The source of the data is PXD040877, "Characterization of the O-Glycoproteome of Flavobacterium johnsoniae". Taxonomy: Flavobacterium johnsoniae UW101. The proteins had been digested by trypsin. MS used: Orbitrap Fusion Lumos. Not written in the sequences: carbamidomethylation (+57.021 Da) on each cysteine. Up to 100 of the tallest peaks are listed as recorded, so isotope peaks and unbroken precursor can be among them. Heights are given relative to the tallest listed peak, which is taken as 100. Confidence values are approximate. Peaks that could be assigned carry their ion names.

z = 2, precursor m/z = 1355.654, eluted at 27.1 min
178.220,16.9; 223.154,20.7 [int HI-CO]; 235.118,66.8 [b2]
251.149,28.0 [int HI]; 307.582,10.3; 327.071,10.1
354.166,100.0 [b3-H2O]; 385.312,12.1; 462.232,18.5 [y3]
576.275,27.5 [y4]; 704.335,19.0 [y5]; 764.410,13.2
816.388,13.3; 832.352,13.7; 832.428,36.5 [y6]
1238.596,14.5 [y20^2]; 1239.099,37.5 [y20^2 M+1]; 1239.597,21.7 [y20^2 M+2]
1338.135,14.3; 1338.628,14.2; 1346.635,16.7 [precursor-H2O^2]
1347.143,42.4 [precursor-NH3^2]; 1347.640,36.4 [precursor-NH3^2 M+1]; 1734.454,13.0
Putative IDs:
1. HPHIYSDTVVKDEEEVKQNWEK (60%)
Measured neutral mass: 2709.293 Da